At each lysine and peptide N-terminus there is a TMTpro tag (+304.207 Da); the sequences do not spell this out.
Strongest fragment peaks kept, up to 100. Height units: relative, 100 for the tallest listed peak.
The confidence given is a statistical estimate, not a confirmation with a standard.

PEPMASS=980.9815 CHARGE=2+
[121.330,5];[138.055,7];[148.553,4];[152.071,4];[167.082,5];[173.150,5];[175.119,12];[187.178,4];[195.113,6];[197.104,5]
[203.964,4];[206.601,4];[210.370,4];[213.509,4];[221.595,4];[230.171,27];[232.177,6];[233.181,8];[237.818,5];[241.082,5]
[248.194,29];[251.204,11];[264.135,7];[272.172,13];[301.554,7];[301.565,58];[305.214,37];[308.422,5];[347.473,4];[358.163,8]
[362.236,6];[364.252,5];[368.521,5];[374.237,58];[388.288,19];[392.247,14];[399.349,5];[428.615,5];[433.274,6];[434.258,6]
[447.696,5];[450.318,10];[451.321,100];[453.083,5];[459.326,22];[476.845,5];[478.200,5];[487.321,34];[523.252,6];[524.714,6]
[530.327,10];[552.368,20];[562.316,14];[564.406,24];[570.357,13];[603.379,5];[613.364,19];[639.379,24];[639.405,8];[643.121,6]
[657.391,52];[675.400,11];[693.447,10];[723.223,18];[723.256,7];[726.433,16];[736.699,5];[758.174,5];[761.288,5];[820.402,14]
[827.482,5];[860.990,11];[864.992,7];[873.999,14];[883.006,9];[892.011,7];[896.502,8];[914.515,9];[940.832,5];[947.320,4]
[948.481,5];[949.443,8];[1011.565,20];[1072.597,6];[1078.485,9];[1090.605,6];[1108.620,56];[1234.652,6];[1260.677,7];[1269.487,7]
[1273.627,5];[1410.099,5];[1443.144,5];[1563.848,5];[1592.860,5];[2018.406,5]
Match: SIT(+79.97)S(+79.97)PPSTSSTK
Match probability: 55%
Lower-ranked matches: S(+79.97)ITS(+79.97)PPSTSSTK (prob. 35%)
Source protein: Nuclear factor 1 X-type (Nfix, P70257); Observed mass: 1959.948 Da
Ion assignments for the first candidate: y1 = 451.321, y8 = 1108.620, intact tag = 305.214, b2-H2O = 487.321, y2 = 552.368, y7 = 1011.565, y4 = 726.433, b1 = 392.247, y6 = 914.515, y3 = 639.405, y6-H2O = 896.502, y8-H2O = 1090.605, a1 = 364.252, y5 = 827.482

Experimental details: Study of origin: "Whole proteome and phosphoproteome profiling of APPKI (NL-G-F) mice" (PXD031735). The specimen is from Mus musculus. Sample details: material: brain. The protein sample was treated with trypsin for digestion. Recorded with HCD fragmentation (instrument: Q Exactive HF).